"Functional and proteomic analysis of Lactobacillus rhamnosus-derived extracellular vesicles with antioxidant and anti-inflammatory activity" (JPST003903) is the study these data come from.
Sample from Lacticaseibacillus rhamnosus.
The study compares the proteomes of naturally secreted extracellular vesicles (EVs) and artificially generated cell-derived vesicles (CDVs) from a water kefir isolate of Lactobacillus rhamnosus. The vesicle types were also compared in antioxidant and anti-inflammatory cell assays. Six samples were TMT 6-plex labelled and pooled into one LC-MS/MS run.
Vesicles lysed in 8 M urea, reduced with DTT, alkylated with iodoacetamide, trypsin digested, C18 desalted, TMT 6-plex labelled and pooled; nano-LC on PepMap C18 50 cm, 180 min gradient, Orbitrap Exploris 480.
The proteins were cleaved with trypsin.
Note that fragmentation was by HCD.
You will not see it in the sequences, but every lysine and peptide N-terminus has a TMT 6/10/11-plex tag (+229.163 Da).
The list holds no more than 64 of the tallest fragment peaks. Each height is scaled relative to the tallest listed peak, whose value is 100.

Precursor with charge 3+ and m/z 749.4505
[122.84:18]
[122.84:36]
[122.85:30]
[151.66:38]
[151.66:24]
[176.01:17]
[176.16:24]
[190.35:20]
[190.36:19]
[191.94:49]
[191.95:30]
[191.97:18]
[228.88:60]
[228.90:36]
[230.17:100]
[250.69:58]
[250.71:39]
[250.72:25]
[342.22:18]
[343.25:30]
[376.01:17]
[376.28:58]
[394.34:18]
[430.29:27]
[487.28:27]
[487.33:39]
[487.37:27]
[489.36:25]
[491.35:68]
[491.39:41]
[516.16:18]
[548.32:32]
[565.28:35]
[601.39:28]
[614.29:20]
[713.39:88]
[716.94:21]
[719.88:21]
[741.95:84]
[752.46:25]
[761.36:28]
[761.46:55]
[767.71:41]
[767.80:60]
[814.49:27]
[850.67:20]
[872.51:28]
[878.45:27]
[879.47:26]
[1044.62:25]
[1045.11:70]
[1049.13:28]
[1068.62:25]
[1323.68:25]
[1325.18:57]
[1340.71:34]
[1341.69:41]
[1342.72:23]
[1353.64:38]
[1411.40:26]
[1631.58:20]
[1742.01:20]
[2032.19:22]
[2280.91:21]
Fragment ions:
376.28  y1 +K
601.39  y3 +PQ
879.47  y5 +DY
716.94  y8 2+ +PVK
752.46  y9 2+ +A
343.25  b1 +L
430.29  b2 +S
814.49  b6
741.95  b10 2+
230.17  cleaved tag
Putative peptide: LSELAAPVKDYPQK
Confidence: fairly high
Modifications: only the fixed ones; Monoisotopic mass: 2245.3291 Da; Backbone bonds with an ion: 8 of 13; Protein match: Phosphoglucosamine mutase (glmM, A0AAX0K2R7); Residues: 363-376; Protein's organism: Lacticaseibacillus rhamnosus; Neutral mass: 2245.330 Da; Order not fixed by the main ion series: E3-A5, P7-K9, P12-Q13